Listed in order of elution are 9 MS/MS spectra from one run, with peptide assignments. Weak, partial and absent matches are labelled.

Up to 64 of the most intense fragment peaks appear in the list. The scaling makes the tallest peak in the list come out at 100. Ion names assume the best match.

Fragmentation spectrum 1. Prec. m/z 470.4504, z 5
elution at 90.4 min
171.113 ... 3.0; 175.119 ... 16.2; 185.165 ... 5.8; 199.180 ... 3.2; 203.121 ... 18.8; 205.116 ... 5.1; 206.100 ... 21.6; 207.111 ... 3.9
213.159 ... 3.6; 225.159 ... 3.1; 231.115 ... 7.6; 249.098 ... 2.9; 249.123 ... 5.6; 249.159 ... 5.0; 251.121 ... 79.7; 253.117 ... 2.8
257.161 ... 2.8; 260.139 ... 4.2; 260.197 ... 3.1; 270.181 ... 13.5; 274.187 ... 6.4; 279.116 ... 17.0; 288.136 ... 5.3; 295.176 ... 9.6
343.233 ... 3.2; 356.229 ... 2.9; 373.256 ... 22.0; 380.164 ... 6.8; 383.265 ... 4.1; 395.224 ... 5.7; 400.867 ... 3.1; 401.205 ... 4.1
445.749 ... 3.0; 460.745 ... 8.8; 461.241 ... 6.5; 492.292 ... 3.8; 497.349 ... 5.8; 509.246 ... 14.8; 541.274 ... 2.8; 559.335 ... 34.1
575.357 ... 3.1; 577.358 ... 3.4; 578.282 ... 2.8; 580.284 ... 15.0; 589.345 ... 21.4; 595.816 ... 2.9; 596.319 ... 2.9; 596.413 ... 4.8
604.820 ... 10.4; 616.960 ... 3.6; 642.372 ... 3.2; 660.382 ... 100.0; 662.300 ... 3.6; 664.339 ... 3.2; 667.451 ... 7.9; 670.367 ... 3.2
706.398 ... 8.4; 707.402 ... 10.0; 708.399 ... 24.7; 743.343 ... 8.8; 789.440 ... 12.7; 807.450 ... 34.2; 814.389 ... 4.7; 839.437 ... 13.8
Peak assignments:
171.11,b2
175.12,y1
270.18,b3
295.18,y5²⁺
383.27,b4
492.29,y4
541.27,y13³⁺
589.35,y5
595.82,y10-H2O²⁺
596.32,y10-H2O²⁺ isotope
604.82,y10²⁺
664.34,y11-H2O²⁺
707.40,b7-H2O
708.40,b7-NH3
Proposed sequence: LGVLVNEFEHPFHTHPGFLR with an M+2 precursor (prob. 0.90)
Bonds covered: 8 of 19; Protein: Dynamin-type G domain-containing protein (NEMVEDRAFT_v1g101013, A7S1L1); Species: Nematostella vectensis

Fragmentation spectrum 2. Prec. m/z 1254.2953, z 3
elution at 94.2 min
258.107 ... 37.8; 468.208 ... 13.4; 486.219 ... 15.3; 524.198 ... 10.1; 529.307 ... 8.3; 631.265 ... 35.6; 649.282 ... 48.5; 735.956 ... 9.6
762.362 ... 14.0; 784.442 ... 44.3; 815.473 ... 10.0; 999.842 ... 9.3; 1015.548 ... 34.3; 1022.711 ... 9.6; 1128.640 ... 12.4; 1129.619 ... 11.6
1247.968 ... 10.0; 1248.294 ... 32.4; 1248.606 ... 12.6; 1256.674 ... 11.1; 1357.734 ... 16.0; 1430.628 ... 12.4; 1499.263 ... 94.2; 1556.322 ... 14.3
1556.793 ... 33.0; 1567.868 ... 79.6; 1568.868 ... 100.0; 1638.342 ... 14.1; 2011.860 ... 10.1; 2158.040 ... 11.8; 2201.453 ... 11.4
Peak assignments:
258.11,internal EQ
468.21,b4-H2O
486.22,b4
529.31,y4
631.27,b5-H2O
649.28,b5
762.36,b6
784.44,y14²⁺
815.47,y7
1015.55,y9
1128.64,y10
1247.97,precursor-NH3³⁺
1248.29,precursor-NH3³⁺ isotope
1256.67,y11
1357.73,y12
1499.26,y27²⁺
1567.87,y14
1568.87,y14 isotope
Proposed sequence: EVEQYIPEHC(cam)VFASNTSSLPITQIAEASKRPEK with an M+2 precursor (prob. 0.90)
Bonds covered: 10 of 32; Protein: Enoyl-CoA hydratase (NEMVEDRAFT_v1g195800, A7T5A3); Species: Nematostella vectensis

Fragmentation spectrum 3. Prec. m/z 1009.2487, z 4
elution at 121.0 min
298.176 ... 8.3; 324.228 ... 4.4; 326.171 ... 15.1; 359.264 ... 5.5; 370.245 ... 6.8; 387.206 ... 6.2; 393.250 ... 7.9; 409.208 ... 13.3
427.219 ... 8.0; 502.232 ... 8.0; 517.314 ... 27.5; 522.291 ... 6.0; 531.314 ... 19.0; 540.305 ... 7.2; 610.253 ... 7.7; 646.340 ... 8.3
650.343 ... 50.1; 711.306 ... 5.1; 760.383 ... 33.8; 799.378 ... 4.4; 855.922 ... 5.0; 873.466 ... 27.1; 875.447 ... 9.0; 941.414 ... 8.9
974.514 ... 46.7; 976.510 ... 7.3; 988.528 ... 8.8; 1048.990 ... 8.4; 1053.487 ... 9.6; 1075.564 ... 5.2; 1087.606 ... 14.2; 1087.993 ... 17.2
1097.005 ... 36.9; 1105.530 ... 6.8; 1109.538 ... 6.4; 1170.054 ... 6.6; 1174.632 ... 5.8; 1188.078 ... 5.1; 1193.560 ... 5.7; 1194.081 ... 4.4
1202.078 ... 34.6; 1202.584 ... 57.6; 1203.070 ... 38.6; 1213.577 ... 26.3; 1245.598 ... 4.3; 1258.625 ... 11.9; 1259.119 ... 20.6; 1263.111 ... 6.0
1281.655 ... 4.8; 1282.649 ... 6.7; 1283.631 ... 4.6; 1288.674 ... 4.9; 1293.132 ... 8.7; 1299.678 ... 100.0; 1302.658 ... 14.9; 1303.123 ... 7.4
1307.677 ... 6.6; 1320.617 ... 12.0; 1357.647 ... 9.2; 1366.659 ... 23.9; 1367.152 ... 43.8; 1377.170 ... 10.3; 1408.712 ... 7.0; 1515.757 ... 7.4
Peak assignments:
298.18,internal SPL
324.23,internal PLL
326.17,internal PDI
359.26,y3
370.25,b4
427.22,internal LSEP
517.31,b5
531.31,y5
540.31,internal PLLSE
646.34,y6
650.34,y12²⁺
760.38,y7
873.47,y8
875.45,b8
974.51,y9
988.53,b9
1053.49,b18²⁺
1075.56,b10
1087.61,y10
1087.99,b19-H2O²⁺
1097.01,b19²⁺
1174.63,b11
1193.56,b21-NH3²⁺
1202.08,b21²⁺
1202.58,b21²⁺ isotope
1258.63,b22²⁺
1259.12,b22²⁺ isotope
1282.65,y12-NH3
1288.67,b12
1293.13,b23-H2O²⁺
1299.68,y12
1357.65,b24-H2O²⁺
1366.66,b24²⁺
1367.15,b24²⁺ isotope
1515.76,y14
Proposed sequence: KGIAFPTC(cam)ISVNNC(cam)VC(cam)HFSPLLSEPDITLNDGDLVK with an M+3 precursor (prob. 0.99)
Bonds covered: 19 of 35; Protein: Peptidase M24 domain-containing protein (NEMVEDRAFT_v1g171629, A7SKM1); Species: Nematostella vectensis

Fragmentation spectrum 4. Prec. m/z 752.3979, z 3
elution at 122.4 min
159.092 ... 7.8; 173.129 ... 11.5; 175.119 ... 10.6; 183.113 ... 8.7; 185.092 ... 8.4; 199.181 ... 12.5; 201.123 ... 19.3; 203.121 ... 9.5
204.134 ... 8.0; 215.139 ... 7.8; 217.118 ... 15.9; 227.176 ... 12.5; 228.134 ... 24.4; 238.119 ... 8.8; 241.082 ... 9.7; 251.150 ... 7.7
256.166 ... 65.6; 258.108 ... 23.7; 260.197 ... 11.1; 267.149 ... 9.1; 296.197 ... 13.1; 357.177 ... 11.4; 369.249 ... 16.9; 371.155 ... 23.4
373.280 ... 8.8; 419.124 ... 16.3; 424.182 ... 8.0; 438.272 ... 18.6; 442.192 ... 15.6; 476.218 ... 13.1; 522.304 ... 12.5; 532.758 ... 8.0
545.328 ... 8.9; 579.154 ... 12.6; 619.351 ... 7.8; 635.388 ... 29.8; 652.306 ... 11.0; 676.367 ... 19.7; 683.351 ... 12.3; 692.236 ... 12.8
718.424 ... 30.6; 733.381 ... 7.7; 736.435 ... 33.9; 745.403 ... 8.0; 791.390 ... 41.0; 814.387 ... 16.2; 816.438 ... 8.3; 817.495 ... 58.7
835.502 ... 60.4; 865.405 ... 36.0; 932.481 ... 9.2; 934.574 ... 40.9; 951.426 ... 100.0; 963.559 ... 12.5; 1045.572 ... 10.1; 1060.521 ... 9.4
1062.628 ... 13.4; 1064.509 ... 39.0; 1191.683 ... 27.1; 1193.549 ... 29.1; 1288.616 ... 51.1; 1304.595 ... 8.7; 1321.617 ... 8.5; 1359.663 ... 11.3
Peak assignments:
173.13,a2
183.11,b2-H2O
199.18,internal LL-CO
201.12,b2
215.14,internal TL
227.18,internal LL
228.13,internal VQ
251.15,internal HL
258.11,internal QE
260.20,y2
296.20,b3-H2O
357.18,internal VQE
373.28,y3
419.12,internal DMD(cam)
476.22,y7²⁺
522.30,b5
532.76,y8²⁺
545.33,y4
579.15,internal C(cam)DMD(cam)
635.39,b6
652.31,y10-H2O²⁺
676.37,y5
718.42,b7-H2O
736.44,b7
791.39,y6
817.50,b8-H2O
835.50,b8
934.57,b9
951.43,y7
1062.63,b10
1064.51,y8
1191.68,b11
1193.55,y9
1304.60,y10-NH3
1321.62,y10
Proposed sequence: VTLAHLTVVQELC(cam)DMD(cam)LLK (prob. 0.60); or VTLAHLTVVQELC(cam)DMDLLK(cam) (prob. 0.05); or VTLAHLTVVQELC(cam)DM(cam)DLLK (prob. 0.05)
Same sequence; the site is what is uncertain.

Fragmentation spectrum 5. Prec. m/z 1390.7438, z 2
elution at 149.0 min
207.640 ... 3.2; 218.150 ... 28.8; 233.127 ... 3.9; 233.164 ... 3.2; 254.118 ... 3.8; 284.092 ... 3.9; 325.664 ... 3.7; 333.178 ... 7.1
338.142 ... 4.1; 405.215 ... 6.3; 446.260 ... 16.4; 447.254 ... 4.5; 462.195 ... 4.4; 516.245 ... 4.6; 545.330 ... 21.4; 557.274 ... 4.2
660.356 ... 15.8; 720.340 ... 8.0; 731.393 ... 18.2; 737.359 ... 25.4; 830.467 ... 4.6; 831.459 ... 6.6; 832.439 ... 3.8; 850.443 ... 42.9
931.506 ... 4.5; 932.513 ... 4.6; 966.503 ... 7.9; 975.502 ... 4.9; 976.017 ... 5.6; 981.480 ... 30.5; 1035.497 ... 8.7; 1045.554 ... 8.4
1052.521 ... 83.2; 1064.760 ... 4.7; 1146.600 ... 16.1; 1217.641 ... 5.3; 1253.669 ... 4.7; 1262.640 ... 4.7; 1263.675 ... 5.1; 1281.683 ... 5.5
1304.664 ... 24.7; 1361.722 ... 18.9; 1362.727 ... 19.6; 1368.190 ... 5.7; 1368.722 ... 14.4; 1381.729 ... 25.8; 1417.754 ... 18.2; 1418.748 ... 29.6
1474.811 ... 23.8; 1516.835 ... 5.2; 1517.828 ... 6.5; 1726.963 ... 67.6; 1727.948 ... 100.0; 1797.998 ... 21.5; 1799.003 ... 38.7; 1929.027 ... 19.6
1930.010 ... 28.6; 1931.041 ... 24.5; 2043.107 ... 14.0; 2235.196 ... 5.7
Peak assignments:
218.15,y2
333.18,y3
405.22,b3
446.26,y4
462.20,internal FEQG
516.25,b4-NH3
545.33,y5
660.36,y6
720.34,b6-NH3
731.39,y7
737.36,b6
830.47,y8
832.44,b7-H2O
850.44,b7
931.51,y9
932.51,y9 isotope
966.50,b18-NH3²⁺
981.48,b8
1035.50,b9-NH3
1045.55,y10
1052.52,b9
1146.60,y11
1217.64,y12
1262.64,b11
1304.66,y13
1361.72,b12
1362.73,b12 isotope
1417.75,y14
1418.75,y14 isotope
1474.81,b13
1516.84,y15
1517.83,y15 isotope
1726.96,y17
1798.00,y18
1799.00,y18 isotope
1929.03,y19
1931.04,b18-H2O
Proposed sequence: KFEQGFIMAPLVLSATNTVADVIDAK with an M+2 precursor (prob. 0.99)
Bonds covered: 19 of 25; Protein: Inosine-5'-monophosphate dehydrogenase (NEMVEDRAFT_v1g177384, A7RG06); Species: Nematostella vectensis

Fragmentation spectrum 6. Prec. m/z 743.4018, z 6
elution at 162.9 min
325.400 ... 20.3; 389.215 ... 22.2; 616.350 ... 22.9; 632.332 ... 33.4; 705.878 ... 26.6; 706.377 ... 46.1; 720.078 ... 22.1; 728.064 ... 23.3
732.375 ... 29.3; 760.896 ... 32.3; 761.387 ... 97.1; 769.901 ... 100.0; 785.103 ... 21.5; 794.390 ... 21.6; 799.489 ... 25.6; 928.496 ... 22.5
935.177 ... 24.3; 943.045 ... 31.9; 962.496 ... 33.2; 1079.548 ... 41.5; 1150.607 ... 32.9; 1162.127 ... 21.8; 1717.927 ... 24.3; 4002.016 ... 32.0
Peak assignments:
389.22,internal IQF
632.33,y11²⁺
705.88,y12²⁺
706.38,y12²⁺ isotope
732.38,b6
760.90,y13-H2O²⁺
761.39,y13-NH3²⁺
769.90,y13²⁺
962.50,y17²⁺
1079.55,y9
1150.61,y10
Proposed sequence: FVDAIWHLLLSTSNNIKHDLLVSNAIQFLASVSERPNYK with an M+2 precursor (prob. 0.55)

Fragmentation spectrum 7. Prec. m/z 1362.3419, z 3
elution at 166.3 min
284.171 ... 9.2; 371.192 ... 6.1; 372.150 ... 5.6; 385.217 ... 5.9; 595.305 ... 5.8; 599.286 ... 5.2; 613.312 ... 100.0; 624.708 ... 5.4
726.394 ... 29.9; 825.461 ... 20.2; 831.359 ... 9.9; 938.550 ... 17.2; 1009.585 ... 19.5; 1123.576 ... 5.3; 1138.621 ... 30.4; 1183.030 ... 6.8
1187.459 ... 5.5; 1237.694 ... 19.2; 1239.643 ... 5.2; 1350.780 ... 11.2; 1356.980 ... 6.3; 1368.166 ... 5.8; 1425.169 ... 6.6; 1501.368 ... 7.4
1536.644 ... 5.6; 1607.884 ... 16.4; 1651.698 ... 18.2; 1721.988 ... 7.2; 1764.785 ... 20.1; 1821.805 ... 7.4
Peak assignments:
284.17,y2
371.19,internal IQE
372.15,internal DQQ
385.22,y3
595.31,y5-H2O
613.31,y5
726.39,y6
825.46,y7
831.36,b7
938.55,y8
1009.59,y9
1138.62,y10
1237.69,y11
1350.78,y12
1536.64,b13
1607.88,y14
1651.70,b14
1764.79,b15
1821.81,b16
Proposed sequence: AMEVDERPTEQYSDIGGLDQQIQELVEAIVLPMTHK with an M+2 precursor (prob. 0.85)
Bonds covered: 16 of 35; Protein: AAA+ ATPase domain-containing protein (NEMVEDRAFT_v1g244951, A7SFP4); Species: Nematostella vectensis

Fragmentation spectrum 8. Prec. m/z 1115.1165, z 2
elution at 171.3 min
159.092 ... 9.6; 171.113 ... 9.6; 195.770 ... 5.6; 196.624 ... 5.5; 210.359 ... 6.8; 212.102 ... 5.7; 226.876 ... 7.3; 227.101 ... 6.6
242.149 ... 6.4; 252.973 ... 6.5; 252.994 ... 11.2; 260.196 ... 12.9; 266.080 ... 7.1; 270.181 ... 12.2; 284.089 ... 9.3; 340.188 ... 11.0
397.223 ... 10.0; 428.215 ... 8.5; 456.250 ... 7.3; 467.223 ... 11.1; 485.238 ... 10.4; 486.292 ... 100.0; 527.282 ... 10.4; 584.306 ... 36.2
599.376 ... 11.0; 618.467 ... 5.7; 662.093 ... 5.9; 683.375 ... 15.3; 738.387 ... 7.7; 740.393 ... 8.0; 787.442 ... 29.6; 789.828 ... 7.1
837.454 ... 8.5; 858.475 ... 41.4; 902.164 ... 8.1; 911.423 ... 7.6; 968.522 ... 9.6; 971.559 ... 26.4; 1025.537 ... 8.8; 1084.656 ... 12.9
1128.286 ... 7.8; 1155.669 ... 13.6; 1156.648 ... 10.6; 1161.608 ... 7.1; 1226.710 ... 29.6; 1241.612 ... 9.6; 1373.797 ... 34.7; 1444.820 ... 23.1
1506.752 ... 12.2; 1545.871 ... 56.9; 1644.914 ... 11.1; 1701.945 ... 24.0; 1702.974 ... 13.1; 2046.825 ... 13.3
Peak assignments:
171.11,b2
227.10,internal PE
242.15,internal LAG
260.20,y2
270.18,b3
340.19,internal LPE
456.25,b5
486.29,y4
527.28,b6
584.31,b7
599.38,y5
683.38,b8
787.44,y7
837.45,b10-H2O
858.48,y8
971.56,y9
1084.66,y10
1155.67,y11
1226.71,y12
1373.80,y13
1444.82,y14
1545.87,y15
1644.91,y16
1701.95,y17
Proposed sequence: AVVEGAGVTAFAAILAGMLPELK with an M+1 precursor (prob. 0.99)
Bonds covered: 17 of 22; Protein: L-serine deaminase (NEMVEDRAFT_v1g84834, A7RKN0); Species: Nematostella vectensis

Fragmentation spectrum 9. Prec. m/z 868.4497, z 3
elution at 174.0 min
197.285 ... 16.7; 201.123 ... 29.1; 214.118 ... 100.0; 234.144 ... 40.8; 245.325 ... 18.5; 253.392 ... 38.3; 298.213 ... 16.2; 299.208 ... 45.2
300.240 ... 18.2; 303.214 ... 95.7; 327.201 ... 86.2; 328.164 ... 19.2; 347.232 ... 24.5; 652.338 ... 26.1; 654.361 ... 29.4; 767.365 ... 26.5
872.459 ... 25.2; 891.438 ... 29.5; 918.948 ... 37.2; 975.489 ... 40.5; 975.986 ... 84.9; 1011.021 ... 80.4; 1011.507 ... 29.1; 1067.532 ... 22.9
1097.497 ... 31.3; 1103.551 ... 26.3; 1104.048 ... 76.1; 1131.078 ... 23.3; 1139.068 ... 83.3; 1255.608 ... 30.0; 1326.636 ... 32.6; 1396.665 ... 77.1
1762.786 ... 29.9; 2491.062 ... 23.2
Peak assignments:
214.12,b2
299.21,a3
303.21,y2
327.20,b3
328.16,internal AGQA
652.34,y5
654.36,b7
767.37,y6
918.95,y17²⁺
975.49,y18²⁺
975.99,y18²⁺ isotope
1011.02,y19²⁺
1097.50,y9
1103.55,y21²⁺
1139.07,y22²⁺
1396.67,y12
Proposed sequence: (carb)-IGIAGQALGIAQAALDC(cam)AVDYADKR (prob. 0.35)

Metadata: Sample from Nematostella vectensis. Protein cleavage by trypsin. The fragmentation method was HCD, and the measurements were made on Q Exactive.